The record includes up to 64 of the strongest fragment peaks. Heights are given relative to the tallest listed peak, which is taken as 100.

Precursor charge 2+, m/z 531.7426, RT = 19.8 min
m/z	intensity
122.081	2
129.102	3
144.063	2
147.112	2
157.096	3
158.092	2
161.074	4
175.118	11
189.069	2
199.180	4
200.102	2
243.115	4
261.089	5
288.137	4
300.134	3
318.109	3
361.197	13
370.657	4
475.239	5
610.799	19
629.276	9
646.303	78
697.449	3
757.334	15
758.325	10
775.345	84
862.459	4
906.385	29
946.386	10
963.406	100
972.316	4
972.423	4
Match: VGMENGNWR
Estimated probability: 0.99
Error: -0.6 ppm; Backbone bonds with an ion: 7 of 8; Measured neutral mass: 1061.471 Da; Residues whose order the peaks leave open: N5-G6
Ions assigned:
175.118 y1 +R
361.197 y2 +W
475.239 y3 +N
646.303 y5 +NG
775.345 y6 +E
906.385 y7 +M
963.406 y8 +G
157.096 b2 +VG
288.137 b3 +M
158.092 y1-NH3
629.276 y5-NH3
757.334 y6-H2O
758.325 y6-NH3
946.386 y8-NH3
129.102 a2
161.074 int(GM-CO)
189.069 int(GM)
261.089 int(ME)
318.109 int(GME)

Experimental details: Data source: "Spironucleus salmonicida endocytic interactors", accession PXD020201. The sample was obtained from Spironucleus salmonicida. The sample: extract: native anti-HA co-immunoprecipitation eluate. enzyme=trypsin. Instrument = Orbitrap Fusion Lumos.